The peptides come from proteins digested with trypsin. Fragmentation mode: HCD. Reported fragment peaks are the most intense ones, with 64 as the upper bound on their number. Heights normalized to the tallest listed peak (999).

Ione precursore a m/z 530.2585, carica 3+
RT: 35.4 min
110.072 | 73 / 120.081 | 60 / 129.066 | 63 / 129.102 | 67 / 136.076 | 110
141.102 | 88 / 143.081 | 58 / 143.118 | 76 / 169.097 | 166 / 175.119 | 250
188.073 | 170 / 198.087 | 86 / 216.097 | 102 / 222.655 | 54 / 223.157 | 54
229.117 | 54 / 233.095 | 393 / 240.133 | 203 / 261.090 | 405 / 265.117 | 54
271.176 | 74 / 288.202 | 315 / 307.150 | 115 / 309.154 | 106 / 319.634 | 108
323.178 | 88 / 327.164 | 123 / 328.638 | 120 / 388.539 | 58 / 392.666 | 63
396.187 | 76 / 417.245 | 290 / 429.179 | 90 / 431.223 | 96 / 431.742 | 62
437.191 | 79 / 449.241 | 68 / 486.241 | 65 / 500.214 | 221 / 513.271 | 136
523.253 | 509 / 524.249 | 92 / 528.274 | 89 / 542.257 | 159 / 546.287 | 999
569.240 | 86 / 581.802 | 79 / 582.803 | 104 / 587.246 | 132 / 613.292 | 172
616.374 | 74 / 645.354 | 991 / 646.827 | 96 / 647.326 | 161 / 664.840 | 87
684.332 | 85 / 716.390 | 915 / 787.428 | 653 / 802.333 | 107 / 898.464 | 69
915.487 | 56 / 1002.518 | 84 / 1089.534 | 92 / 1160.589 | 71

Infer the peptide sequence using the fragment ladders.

Neutral mass 1587.754 Da (precursor m/z 530.2585, 3+).

y series | from C-terminus | start H2O + H+ (19.018):
y1 175.119: +156.101 = R
y2 288.202: +113.083 = L/I
y3 417.245: +129.043 = E
y4 546.287: +129.042 = E
y5 645.354: +99.067 = V
y6 716.390: +71.036 = A
y7 787.428: +71.038 = A
y8 915.487: +128.059 = Q
y9 1002.518: +87.031 = S
y11 1160.589: +158.071 = a gap that could be A + S, or G + T
What remains between the final y ion and the whole peptide (MH+)? 428.17 = an unread stretch

We read the b series from the N-terminus, starting from a proton (1.007):
b2 261.090: +260.083 = a gap that could be E + M
b4 429.179: +168.089 = a gap that could be A + P
b5 500.214: +71.035 = A
b6 587.246: +87.032 = S
b8 802.333: +215.087 = a gap that could be N + T, or Q + S

From these steps alone: [gap 260.083][gap 168.089]ASSQAAVEELR. I and L are not distinguished.

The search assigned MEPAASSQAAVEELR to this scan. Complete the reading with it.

- ME: calculated 260.083, observed 260.083
- PA: calculated 168.090, observed 168.089
Whole peptide: calculated 1587.756 Da, measured 1587.754.

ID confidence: 99%
Marked peaks:
| m/z | ion |
|---|---|
| 175.119 | y1 |
| 288.202 | y2 |
| 417.245 | y3 |
| 546.287 | y4 |
| 645.354 | y5 |
| 323.178 | y5++ |
| 716.390 | y6 |
| 787.428 | y7 |
| 915.487 | y8 |
| 1002.518 | y9 |
| 1160.589 | y11 |
| 664.840 | y13++ |
| 261.090 | b2 |
| 429.179 | b4 |
| 500.214 | b5 |
| 587.246 | b6 |
| 802.333 | b8 |
| 271.176 | y2-NH3 |
| 528.274 | y4-H2O |
| 898.464 | y8-NH3 |
| 449.241 | y8-H2O++ |
| 569.240 | b6-H2O |
| 233.095 | a2 |
| 524.249 | precursor-H2O+++ |
| 141.102 | internal PA-CO |
| 143.081 | internal AA |
| 169.097 | internal PA |
| 198.087 | internal SQ-H2O |
| 216.097 | internal SQ |
| 229.117 | internal VE |
| 240.133 | internal PAA |
| 327.164 | internal PAAS |
| 542.257 | internal PAASSQ |